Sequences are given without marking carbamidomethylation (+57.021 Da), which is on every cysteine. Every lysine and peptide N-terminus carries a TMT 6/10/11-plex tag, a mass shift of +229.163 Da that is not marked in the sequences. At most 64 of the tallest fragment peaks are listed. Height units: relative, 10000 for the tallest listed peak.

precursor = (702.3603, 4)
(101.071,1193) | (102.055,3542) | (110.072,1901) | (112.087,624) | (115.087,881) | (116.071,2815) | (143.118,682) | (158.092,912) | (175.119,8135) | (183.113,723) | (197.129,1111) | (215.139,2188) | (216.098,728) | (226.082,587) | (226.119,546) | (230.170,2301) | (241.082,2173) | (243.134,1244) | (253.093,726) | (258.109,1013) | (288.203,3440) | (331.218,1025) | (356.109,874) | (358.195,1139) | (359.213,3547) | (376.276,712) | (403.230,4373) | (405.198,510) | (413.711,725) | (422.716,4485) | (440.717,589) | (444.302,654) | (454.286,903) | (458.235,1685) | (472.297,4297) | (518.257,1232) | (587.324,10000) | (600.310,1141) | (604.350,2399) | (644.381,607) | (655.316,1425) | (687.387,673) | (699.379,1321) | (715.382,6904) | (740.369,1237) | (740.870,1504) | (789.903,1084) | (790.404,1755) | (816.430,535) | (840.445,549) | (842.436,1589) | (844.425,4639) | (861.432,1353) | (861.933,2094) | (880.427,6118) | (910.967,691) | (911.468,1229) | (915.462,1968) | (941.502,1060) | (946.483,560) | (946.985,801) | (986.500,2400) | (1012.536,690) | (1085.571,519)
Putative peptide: EIDQEAAVE(me)VSQLRDPQHDLDR [90%]
PTMs: methylation on E9
Error: +0.9 ppm
Share of listed intensity explained: 74%
Bonds covered: 16 of 21
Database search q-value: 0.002
Protein's organism: Mus musculus
Precursor neutral mass: 2805.412 Da
Fragment ions:
101.071: Imm-Q
102.055: Imm-E
110.072: Imm-H
112.087: Imm-R-NH3
158.092: y1-NH3+
175.119: y1+
215.139: internal VE(me)-CO
216.098: internal SQ
226.119: internal PQ
230.170: cleaved tag
243.134: internal VE(me)
253.093: internal HD
258.109: internal QE
331.218: a1+
359.213: b1+
403.230: y3+
440.717: y7++
444.302: a2+
454.286: b2-H2O+
472.297: b2+
518.257: y4+
587.324: b3+
655.316: y5+
687.387: a4+
715.382: b4+
740.369: y12++
740.870: y12++ 13C
789.903: y13++
790.404: y13++ 13C
816.430: a5+
844.425: b5+
861.432: y14++
861.933: y14++ 13C
880.427: y7+
910.967: y15++
911.468: y15++ 13C
915.462: b6+
946.483: y16++
946.985: y16++ 13C
986.500: b7+
1012.536: b16++
1085.571: b8+

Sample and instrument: Sample species: Mus musculus. Sample conditions: strain: C57BL/6 background; material: tibialis anterior muscle; health: mixed: healthy and Duchenne muscular dystrophy models; time: 16 weeks of age; multiplexed genotypes: wild type, mdx, mdx52 (3 mice each); fraction: IEF fraction 25. Proteins were proteolysed with trypsin. The measurements used Q Exactive as the mass spectrometer and HCD for fragmentation.